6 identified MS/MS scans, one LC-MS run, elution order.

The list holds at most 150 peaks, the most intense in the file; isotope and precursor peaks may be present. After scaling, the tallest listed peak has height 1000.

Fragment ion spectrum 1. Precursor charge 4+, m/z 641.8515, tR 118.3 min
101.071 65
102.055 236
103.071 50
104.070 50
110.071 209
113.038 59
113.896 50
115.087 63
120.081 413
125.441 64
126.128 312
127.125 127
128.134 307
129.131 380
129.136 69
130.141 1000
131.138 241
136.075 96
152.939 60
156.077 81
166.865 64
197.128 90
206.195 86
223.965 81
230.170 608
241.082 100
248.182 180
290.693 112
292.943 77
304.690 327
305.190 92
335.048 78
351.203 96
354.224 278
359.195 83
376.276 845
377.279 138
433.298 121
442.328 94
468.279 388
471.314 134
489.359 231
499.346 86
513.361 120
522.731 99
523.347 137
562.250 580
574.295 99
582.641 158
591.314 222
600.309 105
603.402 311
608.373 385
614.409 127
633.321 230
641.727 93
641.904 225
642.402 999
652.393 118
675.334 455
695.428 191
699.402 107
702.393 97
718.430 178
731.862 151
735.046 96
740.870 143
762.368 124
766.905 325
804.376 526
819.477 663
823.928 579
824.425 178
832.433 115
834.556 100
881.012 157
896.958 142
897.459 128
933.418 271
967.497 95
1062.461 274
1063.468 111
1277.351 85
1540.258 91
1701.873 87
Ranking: {"(+229.16)-C(+57.02)GDLEEELK(+229.16)NVTN(+0.98)NLK(+229.16)": 0.98}
PTMs: a TMT 6/10/11-plex tag on the N-terminus, carbamidomethylation on C1, a TMT 6/10/11-plex tag on K9, deamidation on N13 and a TMT 6/10/11-plex tag on K16 | Share of listed intensity explained: 53% | Bonds covered: 13 of 15 | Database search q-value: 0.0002
Peak identities: 130.141 -> tag reporter; 376.276 -> y1; 819.477 -> y5; 230.170 -> tag ion; 562.250 -> b3; 823.928 -> b10++; 804.376 -> b5; 675.334 -> b4; 129.131 -> tag reporter; 766.905 -> b9++; 126.128 -> tag reporter; 603.402 -> y3; 128.134 -> tag reporter; 1062.461 -> b7; 933.418 -> b6; 131.138 -> tag reporter; 102.055 -> immonium E; 489.359 -> y2; 695.428 -> y8++; 824.425 -> b10++ 13C; 718.430 -> y4; 881.012 -> y11++; 377.279 -> y1 13C; 127.125 -> tag reporter; 1063.468 -> b7 13C; 351.203 -> y4-NH3++; 129.136 -> tag reporter

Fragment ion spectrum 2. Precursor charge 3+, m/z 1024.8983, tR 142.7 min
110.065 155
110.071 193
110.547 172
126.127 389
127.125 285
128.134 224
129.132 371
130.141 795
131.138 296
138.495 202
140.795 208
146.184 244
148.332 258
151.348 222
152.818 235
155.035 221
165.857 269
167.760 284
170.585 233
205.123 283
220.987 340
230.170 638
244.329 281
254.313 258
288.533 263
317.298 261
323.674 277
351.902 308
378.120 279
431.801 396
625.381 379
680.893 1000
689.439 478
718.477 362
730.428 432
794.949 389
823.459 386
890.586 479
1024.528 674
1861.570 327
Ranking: {"(+229.16)-K(+229.16)GFVPNMQVEGVFYVNDALEK(+229.16) picked at isotope +1": 0.85, "something unlisted": 0.15}
PTMs: a TMT 6/10/11-plex tag on the N-terminus, a TMT 6/10/11-plex tag on K1 and a TMT 6/10/11-plex tag on K21 | Share of listed intensity explained: 45% | Bonds covered: 6 of 20 | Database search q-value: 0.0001
Peak identities: 680.893 -> b8++; 130.141 -> tag reporter; 230.170 -> tag ion; 890.586 -> b4; 689.439 -> y4; 730.428 -> b9++; 126.127 -> tag reporter; 794.949 -> b10++; 823.459 -> b11++; 129.132 -> tag reporter; 131.138 -> tag reporter; 127.125 -> tag reporter; 128.134 -> tag reporter

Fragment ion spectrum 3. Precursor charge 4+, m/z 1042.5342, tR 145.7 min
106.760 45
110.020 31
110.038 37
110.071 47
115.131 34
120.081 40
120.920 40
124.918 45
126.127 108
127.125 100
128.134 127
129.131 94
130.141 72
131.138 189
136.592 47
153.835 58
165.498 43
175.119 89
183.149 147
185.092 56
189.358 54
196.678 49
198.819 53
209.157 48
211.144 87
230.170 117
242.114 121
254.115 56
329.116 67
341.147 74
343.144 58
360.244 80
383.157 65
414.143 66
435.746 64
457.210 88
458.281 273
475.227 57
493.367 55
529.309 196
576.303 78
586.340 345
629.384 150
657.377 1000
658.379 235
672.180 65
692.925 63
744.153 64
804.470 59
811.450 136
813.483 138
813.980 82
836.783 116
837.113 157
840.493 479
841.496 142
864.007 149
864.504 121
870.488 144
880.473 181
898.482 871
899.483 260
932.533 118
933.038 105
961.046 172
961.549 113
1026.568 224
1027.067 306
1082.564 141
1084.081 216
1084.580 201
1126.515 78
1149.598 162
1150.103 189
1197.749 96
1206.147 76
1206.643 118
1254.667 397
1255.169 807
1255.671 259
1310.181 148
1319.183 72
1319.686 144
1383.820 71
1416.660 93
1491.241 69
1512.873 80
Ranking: {"(+229.16)-LDQAPGSPSSC(+57.02)SLEPLMDMGHTLEWK(+229.16)PLTPASVR picked at isotope +1": 0.99}
PTMs: a TMT 6/10/11-plex tag on the N-terminus, carbamidomethylation on C11 and a TMT 6/10/11-plex tag on K26 | Share of listed intensity explained: 87% | Bonds covered: 23 of 33 | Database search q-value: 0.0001
Peak identities: 657.377 -> b4; 898.482 -> b7; 1255.169 -> y20++ 13C; 840.493 -> y8; 1254.667 -> y20++; 586.340 -> b3; 1027.067 -> y16++ 13C; 458.281 -> b2; 899.483 -> b7 13C; 1255.671 -> y20++ 13C2; 658.379 -> b4 13C; 1026.568 -> y16++; 1084.081 -> y17++; 1084.580 -> y17++ 13C; 529.309 -> y5; 131.138 -> tag reporter; 1150.103 -> y18++ 13C; 880.473 -> b7-H2O; 961.046 -> y15++; 1149.598 -> y18++; 837.113 -> y20+++ 13C; 629.384 -> a4; 864.007 -> y13++; 1310.181 -> y21-H2O++; 183.149 -> int. PL-CO; 1319.686 -> y21++ 13C; 870.488 -> a7; 841.496 -> y8 13C; 1082.564 -> b9; 813.483 -> y12++; 811.450 -> b6; 128.134 -> tag reporter; 242.114 -> int. PGS; 864.504 -> y13++ 13C; 932.533 -> y14++; 1206.643 -> y19++ 13C; 230.170 -> tag ion; 836.783 -> y20+++; 961.549 -> y15++ 13C; 126.127 -> tag reporter; 933.038 -> y14++ 13C; 127.125 -> tag reporter; 1197.749 -> y9; 129.131 -> tag reporter; 1416.660 -> b12; 175.119 -> y1; 457.210 -> int. PLMD; 211.144 -> int. PL; 813.980 -> y12++ 13C; 1512.873 -> y11; 1206.147 -> y19++; 130.141 -> tag reporter; 1319.183 -> y21++; 1383.820 -> y10; 804.470 -> y12-H2O++; 185.092 -> int. SP; 110.071 -> immonium H

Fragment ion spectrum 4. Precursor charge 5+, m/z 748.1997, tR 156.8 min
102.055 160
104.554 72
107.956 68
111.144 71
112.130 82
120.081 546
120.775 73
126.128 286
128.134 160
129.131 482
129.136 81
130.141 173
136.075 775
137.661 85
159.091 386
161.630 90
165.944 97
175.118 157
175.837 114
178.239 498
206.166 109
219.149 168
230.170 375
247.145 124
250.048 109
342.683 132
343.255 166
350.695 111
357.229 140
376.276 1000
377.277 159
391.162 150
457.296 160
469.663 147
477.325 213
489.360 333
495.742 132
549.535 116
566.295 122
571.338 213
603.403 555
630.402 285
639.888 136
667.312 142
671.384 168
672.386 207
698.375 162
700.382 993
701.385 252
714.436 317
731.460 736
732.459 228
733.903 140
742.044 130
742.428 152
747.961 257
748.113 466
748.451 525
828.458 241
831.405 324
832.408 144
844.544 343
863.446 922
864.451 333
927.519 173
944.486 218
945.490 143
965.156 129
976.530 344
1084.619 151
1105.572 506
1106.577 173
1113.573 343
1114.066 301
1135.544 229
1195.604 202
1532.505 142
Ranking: {"(+229.16)-LNNEYLELNYK(+229.16)EDEYFENIIQNLK(+229.16) picked at isotope +1": 0.95}
PTMs: a TMT 6/10/11-plex tag on the N-terminus, a TMT 6/10/11-plex tag on K11 and a TMT 6/10/11-plex tag on K24 | Share of listed intensity explained: 62% | Bonds covered: 13 of 23 | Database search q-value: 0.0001
Peak identities: 376.276 -> y1; 700.382 -> b4; 863.446 -> b5; 136.075 -> immonium Y; 731.460 -> y4; 603.403 -> y3; 120.081 -> immonium F; 748.451 -> int. LNYK(+229.16); 1105.572 -> b7; 129.131 -> tag reporter; 230.170 -> tag ion; 976.530 -> b6; 1113.573 -> b14++; 844.544 -> y5; 489.360 -> y2; 864.451 -> b5 13C; 714.436 -> y4-NH3; 1114.066 -> b14++ 13C; 126.128 -> tag reporter; 701.385 -> b4 13C; 732.459 -> y4 13C; 571.338 -> b3; 672.386 -> a4; 130.141 -> tag reporter; 1106.577 -> b7 13C; 343.255 -> b1; 457.296 -> b2; 102.055 -> immonium E; 128.134 -> tag reporter; 377.277 -> y1 13C; 391.162 -> int. FEN; 129.136 -> tag reporter

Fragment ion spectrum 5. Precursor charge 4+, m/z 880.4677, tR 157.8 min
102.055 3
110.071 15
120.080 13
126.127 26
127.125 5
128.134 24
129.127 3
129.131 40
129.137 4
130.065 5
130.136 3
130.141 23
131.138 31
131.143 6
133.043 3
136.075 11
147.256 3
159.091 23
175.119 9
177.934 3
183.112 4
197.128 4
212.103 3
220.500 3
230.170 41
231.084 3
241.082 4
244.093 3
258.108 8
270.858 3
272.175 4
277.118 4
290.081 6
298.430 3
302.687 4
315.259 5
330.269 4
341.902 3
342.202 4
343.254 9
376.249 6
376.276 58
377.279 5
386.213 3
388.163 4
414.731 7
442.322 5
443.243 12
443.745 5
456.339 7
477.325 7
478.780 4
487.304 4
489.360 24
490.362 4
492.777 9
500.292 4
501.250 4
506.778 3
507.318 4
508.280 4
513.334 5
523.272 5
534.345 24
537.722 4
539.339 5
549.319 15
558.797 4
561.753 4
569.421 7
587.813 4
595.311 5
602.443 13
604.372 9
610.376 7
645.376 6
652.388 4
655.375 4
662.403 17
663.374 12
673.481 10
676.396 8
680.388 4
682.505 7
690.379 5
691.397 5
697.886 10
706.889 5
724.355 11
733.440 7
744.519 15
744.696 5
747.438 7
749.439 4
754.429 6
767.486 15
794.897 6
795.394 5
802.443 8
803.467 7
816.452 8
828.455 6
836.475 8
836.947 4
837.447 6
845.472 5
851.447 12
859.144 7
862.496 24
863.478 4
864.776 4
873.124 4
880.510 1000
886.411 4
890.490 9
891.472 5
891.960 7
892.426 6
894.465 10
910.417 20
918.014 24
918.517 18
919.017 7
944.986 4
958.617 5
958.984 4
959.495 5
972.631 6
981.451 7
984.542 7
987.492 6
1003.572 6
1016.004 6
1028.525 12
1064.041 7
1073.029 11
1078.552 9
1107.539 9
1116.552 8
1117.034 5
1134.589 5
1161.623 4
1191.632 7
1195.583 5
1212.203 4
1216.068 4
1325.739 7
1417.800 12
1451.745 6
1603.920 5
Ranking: {"(+229.16)-NVTFHGVLLDSLM(+15.99)DEGGNSWQEVAALLK(+229.16) picked at isotope +1": 0.99}
PTMs: a TMT 6/10/11-plex tag on the N-terminus, oxidation on M13 and a TMT 6/10/11-plex tag on K28 | Share of listed intensity explained: 26% | Bonds covered: 20 of 27 | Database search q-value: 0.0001
Peak identities: 376.276 -> y1; 230.170 -> tag ion; 129.131 -> tag reporter; 131.138 -> tag reporter; 126.127 -> tag reporter; 128.134 -> tag reporter; 489.360 -> y2; 130.141 -> tag reporter; 159.091 -> immonium W; 110.071 -> immonium H; 549.319 -> b8++; 744.519 -> y5; 120.080 -> immonium F; 602.443 -> y3; 663.374 -> b10++; 443.243 -> b6++; 1073.029 -> b18++; 673.481 -> y4; 894.465 -> b14++; 697.886 -> b11-H2O++; 1107.539 -> b19-H2O++; 492.777 -> b7++; 1116.552 -> b19++; 1325.739 -> b10; 984.542 -> b7; 414.731 -> b5++; 837.447 -> b13++ 13C; 754.429 -> b12-H2O++; 987.492 -> b16++; 828.455 -> b5; 972.631 -> y7; 1016.004 -> b17++; 131.143 -> tag reporter; 706.889 -> b11++; 691.397 -> b4; 127.125 -> tag reporter; 443.745 -> b6++ 13C; 377.279 -> y1 13C; 836.947 -> b13++; 958.984 -> b15++; 490.362 -> y2 13C; 342.202 -> int. LLD; 129.137 -> tag reporter; 388.163 -> int. NSW; 102.055 -> immonium E; 129.127 -> tag reporter; 130.136 -> tag reporter; 244.093 -> int. EGG

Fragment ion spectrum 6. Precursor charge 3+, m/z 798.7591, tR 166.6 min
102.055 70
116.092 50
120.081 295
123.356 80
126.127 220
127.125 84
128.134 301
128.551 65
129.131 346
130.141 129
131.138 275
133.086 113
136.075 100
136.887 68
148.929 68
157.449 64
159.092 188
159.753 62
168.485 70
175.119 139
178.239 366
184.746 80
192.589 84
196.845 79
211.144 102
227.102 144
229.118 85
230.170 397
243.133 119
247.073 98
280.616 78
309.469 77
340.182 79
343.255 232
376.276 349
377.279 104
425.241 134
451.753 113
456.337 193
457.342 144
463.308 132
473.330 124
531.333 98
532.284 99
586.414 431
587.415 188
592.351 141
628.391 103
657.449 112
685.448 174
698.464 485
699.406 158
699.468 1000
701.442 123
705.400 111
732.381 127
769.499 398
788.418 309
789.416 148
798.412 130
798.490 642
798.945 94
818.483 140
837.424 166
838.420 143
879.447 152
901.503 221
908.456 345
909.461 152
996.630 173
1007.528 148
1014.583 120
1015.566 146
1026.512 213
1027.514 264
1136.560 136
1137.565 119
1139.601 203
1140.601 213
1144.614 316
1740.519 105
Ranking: {"(+229.16)-LLLEAMDELEVAFNNTSVR picked at isotope +1": 0.99}
PTMs: a TMT 6/10/11-plex tag on the N-terminus | Share of listed intensity explained: 43% | Bonds covered: 11 of 18 | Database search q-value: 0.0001
Peak identities: 699.468 -> b4 13C; 698.464 -> b4; 769.499 -> b5; 230.170 -> tag ion; 129.131 -> tag reporter; 908.456 -> y8; 1144.614 -> b8; 128.134 -> tag reporter; 120.081 -> immonium F; 131.138 -> tag reporter; 343.255 -> b1; 126.127 -> tag reporter; 456.337 -> b2; 837.424 -> y7; 909.461 -> y8 13C; 1007.528 -> y9; 1015.566 -> b7; 838.420 -> y7 13C; 175.119 -> y1; 1136.560 -> y10; 130.141 -> tag reporter; 1137.565 -> y10 13C; 127.125 -> tag reporter; 102.055 -> immonium E

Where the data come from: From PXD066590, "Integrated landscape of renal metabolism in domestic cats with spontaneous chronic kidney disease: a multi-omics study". The sample analysed here came from Felis catus. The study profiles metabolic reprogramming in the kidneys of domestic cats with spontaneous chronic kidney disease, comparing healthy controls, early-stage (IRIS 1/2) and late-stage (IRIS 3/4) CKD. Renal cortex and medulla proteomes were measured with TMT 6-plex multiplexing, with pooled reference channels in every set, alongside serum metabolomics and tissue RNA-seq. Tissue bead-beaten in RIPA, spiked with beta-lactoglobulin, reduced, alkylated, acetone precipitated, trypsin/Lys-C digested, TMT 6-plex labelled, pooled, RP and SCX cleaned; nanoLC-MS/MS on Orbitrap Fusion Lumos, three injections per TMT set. Peptides were produced with trypsin as the protease. The measurements were made on Orbitrap Fusion Lumos.